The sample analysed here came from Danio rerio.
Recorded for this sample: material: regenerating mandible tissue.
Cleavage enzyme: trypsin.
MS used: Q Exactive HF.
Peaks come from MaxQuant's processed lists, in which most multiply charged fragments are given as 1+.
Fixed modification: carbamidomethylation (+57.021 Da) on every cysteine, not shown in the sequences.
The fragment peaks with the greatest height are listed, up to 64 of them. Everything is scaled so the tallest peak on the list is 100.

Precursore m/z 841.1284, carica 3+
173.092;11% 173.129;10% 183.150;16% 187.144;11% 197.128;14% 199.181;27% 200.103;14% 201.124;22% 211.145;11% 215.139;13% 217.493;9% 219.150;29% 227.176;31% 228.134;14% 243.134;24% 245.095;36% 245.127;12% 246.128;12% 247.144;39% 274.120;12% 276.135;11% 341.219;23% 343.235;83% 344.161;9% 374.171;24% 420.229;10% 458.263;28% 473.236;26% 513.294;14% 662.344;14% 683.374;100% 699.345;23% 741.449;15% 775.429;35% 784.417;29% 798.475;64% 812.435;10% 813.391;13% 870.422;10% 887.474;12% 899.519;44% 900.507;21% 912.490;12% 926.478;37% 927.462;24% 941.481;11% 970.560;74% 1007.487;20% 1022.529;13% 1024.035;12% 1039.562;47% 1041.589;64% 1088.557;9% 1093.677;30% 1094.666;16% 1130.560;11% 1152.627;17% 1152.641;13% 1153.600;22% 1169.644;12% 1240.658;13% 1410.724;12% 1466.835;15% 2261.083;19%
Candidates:
#1 LLNPGSCLALLEAQAATGGIIDPVK	0.98
Formula: C111H189N29O35S | Mass error: +0.5 ppm | Bond coverage: 13 of 24 | Order not fixed by the main ion series: P4-A9, E12-A13, G19-I21, P23-K25
Peak labels:
m/z 199.181: a2+
m/z 227.176: b2+
m/z 228.134: internal GGI
m/z 341.219: b3+
m/z 343.235: y3+
m/z 458.263: y4+
m/z 741.449: y7+
m/z 798.475: y8+
m/z 899.519: y9+
m/z 926.478: b9+
m/z 970.560: y10+
m/z 1022.529: b10-NH3+
m/z 1039.562: b10+
m/z 1041.589: y11+
m/z 1152.627: y12-NH3+
m/z 1152.641: b11+
m/z 1169.644: y12+